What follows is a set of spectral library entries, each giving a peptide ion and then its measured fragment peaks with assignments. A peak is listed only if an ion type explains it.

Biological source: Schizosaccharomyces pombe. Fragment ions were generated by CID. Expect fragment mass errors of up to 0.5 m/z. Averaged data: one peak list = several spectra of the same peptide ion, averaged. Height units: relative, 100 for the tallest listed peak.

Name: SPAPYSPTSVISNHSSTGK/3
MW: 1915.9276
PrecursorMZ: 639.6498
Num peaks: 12
256.2 5 b3
554.8 18 y16³⁺
578.6 36 y17³⁺
610.8 4 y18³⁺
657.8 5 y13²⁺
701.4 5 y14²⁺
783.1 10 y15²⁺
817.3 2 y8
818.3 2 y8 isotope
831.5 100 y16²⁺
867.1 21 y17²⁺
930.5 2 y9
Estimated confidence: almost certain

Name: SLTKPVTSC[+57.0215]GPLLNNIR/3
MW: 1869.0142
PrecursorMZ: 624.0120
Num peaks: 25
288.1 6 y2
420.3 49 y7²⁺
430.3 7 b4
449.0 37 y8²⁺
478.7 9 b9-H2O²⁺
488.1 10 b9²⁺
516.2 100 y4
517.3 16 y4 isotope
528.8 17 y9²⁺
612.5 83 b12-H2O²⁺
629.4 8 y5
678.1 31 b13²⁺
721.0 18 y13²⁺
727.5 14 b7
734.7 11 b14²⁺
792.0 16 b15²⁺
814.5 7 b8
835.7 77 y15²⁺
839.5 51 y7
840.5 20 y7 isotope
848.6 16 b16²⁺
896.5 25 y8
897.5 6 y8 isotope
1031.4 21 b10
1032.5 10 b10 isotope
Estimated confidence: almost certain

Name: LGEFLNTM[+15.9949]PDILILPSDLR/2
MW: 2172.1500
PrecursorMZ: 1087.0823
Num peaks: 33
587.3 88 y5
700.5 100 y6
701.4 23 y6 isotope
796.5 7 y7-NH3
813.6 21 y7
814.5 4 y7 isotope
904.3 13 b8-H2O
905.4 27 b8-NH3
906.3 9 b8-NH3 isotope
922.5 14 b8
926.5 18 y8
927.4 7 y8 isotope
1039.6 5 y9
1230.4 14 b11-NH3
1247.7 9 b11
1251.6 57 y11
1252.7 52 y11 isotope
1342.5 8 b12-H2O
1398.6 19 y12
1455.7 25 b13-H2O
1456.7 46 b13-NH3
1457.5 8 b13-NH3 isotope
1473.6 41 b13
1474.5 17 b13 isotope
1499.7 16 y13
1568.7 42 b14-H2O
1586.7 27 b14
1587.8 20 b14 isotope
1613.9 12 y14
1614.8 4 y14 isotope
1752.9 6 b16-H2O
1886.0 9 b17
1887.1 8 b17 isotope
Estimated confidence: almost certain

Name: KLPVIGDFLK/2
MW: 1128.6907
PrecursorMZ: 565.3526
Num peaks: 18
407.3 5 y3
408.4 2 y3 isotope
444.9 19 y8²⁺
501.4 18 y9²⁺
533.4 3 b5-H2O
534.3 3 b5-NH3
579.4 6 y5
580.4 2 y5 isotope
692.4 10 y6
693.4 4 y6 isotope
723.6 7 b7
724.7 2 b7 isotope
791.4 4 y7
792.4 1 y7 isotope
888.6 100 y8
889.6 33 y8 isotope
1001.7 15 y9
1002.6 7 y9 isotope
Estimated confidence: almost certain

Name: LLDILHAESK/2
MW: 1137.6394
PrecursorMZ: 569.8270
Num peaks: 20
199.2 23 a2
227.2 15 b2
234.2 40 y2
342.2 47 b3
345.2 8 y3-H2O
427.3 13 a4
434.4 30 y4
455.2 29 b4
456.9 69 y8²⁺
560.8 74 p-H2O²⁺
666.4 11 y6-H2O
684.4 61 y6
685.4 26 y6 isotope
797.5 35 y7
798.6 9 y7 isotope
905.4 88 b8
906.5 45 b8 isotope
912.5 100 y8
913.4 40 y8 isotope
992.6 9 b9
Estimated confidence: almost certain